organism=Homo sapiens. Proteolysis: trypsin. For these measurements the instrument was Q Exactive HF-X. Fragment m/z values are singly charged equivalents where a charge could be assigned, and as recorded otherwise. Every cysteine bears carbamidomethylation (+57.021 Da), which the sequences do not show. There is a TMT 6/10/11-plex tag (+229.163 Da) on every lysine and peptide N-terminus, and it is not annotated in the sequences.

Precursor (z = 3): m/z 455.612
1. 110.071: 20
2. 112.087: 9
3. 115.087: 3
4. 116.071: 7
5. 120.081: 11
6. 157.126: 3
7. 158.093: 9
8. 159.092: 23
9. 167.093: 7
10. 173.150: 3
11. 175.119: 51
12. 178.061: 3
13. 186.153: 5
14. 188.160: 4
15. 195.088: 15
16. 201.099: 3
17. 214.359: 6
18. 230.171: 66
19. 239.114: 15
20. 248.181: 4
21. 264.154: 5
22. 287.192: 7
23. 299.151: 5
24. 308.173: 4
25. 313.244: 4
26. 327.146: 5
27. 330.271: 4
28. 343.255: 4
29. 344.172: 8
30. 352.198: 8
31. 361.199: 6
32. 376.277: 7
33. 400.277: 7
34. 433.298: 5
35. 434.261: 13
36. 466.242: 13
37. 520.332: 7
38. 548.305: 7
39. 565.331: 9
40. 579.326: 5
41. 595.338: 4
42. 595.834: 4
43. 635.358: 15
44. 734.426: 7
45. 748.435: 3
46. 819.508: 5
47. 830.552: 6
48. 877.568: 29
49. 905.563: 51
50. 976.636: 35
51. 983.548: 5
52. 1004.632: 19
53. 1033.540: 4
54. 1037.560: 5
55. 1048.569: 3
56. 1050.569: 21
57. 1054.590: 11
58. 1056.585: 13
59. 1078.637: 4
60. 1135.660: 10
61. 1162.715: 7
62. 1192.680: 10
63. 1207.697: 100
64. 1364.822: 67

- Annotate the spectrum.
  y1 +R	175.119
y2 +W	361.199
y6	1078.637
b1 +G	287.192
b2 +F	434.261
b3 +N	548.305
b4 +K	905.563
b5 +V	1004.632
y1-17	158.093
y2-17	344.172
a4	877.568
a5	976.636
precursor	1364.822
imm R-17	112.087
imm F	120.081
imm W	159.092
whole tag	230.171

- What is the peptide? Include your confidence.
  GFNKVWR, high

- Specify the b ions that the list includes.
  b1, b2, b3, b4 and b5.

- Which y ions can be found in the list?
  y1, y2 and y6.

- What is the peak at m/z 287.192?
  At m/z 287.192 the ion is b1, which denotes the first residue (G), charge 1+.